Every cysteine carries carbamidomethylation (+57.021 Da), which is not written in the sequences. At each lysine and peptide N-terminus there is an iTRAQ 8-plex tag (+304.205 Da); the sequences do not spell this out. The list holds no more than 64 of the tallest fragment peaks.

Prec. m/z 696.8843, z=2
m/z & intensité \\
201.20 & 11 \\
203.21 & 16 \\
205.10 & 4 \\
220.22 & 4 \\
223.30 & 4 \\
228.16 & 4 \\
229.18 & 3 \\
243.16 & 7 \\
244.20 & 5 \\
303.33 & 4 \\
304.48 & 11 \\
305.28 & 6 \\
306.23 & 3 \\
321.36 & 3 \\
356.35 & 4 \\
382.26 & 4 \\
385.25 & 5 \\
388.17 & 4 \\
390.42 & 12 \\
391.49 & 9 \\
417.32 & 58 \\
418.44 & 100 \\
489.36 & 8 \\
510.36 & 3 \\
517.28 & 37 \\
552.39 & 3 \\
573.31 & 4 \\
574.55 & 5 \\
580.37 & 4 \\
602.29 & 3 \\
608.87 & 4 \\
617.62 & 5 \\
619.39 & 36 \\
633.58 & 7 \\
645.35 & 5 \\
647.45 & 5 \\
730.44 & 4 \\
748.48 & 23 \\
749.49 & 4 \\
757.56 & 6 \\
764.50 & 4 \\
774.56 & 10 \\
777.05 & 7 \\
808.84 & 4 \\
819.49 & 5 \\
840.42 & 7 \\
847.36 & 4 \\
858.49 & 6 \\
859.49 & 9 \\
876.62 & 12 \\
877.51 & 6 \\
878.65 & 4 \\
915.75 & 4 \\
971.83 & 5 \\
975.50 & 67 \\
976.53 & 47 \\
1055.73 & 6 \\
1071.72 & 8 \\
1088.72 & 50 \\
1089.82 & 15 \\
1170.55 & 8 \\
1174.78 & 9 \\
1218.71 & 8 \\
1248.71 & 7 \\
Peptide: IVQESDLER (confidence 0.99)
Modified residues: only the fixed ones
Monoisotopic mass: 1391.7563 Da
Intensity explained: 58%
Cleavages seen: 7 of 8
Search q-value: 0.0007
Source protein: Alpha-1,3/1,6-mannosyltransferase ALG2 (Alg2, A6KJG8)
Residues: 287-295
Ion assignments: 304.48 y_2; 390.42 a_1; 417.32 y_3; 418.44 b_1; 489.36 a_2; 517.28 b_2; 602.29 y_5-NH3; 617.62 a_3; 619.39 y_5; 645.35 b_3; 730.44 y_6-H2O; 748.48 y_6; 749.49 y_6 M+1; 757.56 b_4-NH3; 774.56 b_4; 858.49 y_7-H2O; 859.49 y_7-NH3; 876.62 y_7; 877.51 y_7 M+1; 975.50 y_8; 1071.72 b_7-H2O; 1218.71 b_8

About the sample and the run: The sample derives from Rattus rattus. Experimental condition: material: INS-1E insulinoma cells; strain: INS-1E. Digestion protease: trypsin. These are CID spectra acquired on LTQ Orbitrap Velos. Fragment tolerance: 0.5 m/z.